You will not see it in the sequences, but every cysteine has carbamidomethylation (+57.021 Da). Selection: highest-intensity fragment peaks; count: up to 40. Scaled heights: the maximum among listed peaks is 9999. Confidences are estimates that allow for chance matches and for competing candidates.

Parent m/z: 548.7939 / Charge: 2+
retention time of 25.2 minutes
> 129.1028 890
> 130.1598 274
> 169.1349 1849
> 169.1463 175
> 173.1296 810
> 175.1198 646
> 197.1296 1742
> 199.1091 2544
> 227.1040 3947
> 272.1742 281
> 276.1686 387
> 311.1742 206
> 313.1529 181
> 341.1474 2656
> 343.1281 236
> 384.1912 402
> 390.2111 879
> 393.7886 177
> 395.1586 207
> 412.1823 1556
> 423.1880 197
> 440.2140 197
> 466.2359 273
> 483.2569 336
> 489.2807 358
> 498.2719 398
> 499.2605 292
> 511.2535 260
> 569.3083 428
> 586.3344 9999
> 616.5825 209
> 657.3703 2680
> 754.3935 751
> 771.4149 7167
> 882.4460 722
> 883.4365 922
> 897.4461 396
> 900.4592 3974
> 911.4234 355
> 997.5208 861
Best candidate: VPENAPVNTR
ID confidence: 99%
Molecular formula: C46H77N15O16
Precursor error: +5.4 ppm
Bonds covered: 9 of 9
Protein match: Protocadherin-20 (PCDH20, Q8N6Y1)
Residues: 218-227
Order taken from the database: none
Annotated peaks: {"y5": 586.33, "y7": 771.41, "y8": 900.46, "internal-PE": 227.10, "y6": 657.37, "internal-PEN": 341.15, "internal-PE-CO": 199.11, "a2": 169.13, "b2": 197.13, "internal-PENA": 412.18, "y8-NH3": 883.44, "y3": 390.21, "y9": 997.52, "y7-NH3": 754.39, "y8-H2O": 882.45, "y1": 175.12, "y5-NH3": 569.31, "y2": 276.17, "y4": 489.28, "a5": 483.26, "y9++": 499.26, "b5": 511.25, "internal-PVN": 311.17, "b4-NH3": 423.19, "b4": 440.21}

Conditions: The sample material stems from Homo sapiens. Which fragmentation method? HCD.